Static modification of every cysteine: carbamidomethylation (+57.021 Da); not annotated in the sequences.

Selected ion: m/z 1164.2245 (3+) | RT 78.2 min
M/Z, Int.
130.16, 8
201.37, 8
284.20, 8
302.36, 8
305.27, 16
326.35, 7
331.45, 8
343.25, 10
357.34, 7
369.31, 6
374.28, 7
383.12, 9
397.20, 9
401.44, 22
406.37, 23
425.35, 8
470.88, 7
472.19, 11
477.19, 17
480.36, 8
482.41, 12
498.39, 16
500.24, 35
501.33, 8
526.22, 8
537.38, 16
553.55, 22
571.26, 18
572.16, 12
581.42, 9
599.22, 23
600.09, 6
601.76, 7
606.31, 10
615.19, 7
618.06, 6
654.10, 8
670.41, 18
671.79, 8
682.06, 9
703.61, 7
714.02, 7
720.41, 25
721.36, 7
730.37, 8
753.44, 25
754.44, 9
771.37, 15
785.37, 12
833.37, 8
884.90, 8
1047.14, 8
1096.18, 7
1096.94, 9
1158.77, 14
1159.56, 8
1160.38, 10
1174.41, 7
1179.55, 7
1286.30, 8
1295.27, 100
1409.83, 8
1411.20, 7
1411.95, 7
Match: VTEAVVATMPEGLTPDLVQ(deam)EACESELNEATGTK
Certainty: 65%
Explained peaks:
- y24^2, 1295.27
- b5, 500.24
- y7, 720.41
- b8-18, 753.44
- y4, 406.37
- b6, 599.22
- b4, 401.44
- a6, 571.26
- b7, 670.41
- y5, 477.19
- y3, 305.27
- b8, 771.37
- y6, 606.31
- b4-18, 383.12
- b8-18 13C, 754.44
- b6-18, 581.42
- y20^2, 1096.94
- y8, 833.37
- y24-18^2, 1286.30
- y1-17, 130.16
- y13, 1409.83
- b5 13C, 501.33
- y7 13C, 721.36
- y26^2, 1411.20
- b6 13C, 600.09

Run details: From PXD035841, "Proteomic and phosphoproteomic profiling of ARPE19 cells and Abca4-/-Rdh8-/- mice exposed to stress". The study covers Homo sapiens and Mus musculus. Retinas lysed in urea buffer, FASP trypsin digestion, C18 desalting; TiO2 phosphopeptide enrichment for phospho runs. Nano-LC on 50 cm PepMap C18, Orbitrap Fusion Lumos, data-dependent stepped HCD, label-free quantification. Conditions of this sample: genotype: Abca4-/-Rdh8-/- double knockout; material: retina. Enzyme used for proteolysis: trypsin. For these measurements the instrument was Orbitrap Fusion Lumos and fragmentation was done by HCD. Expect fragment mass errors of up to 0.5 m/z.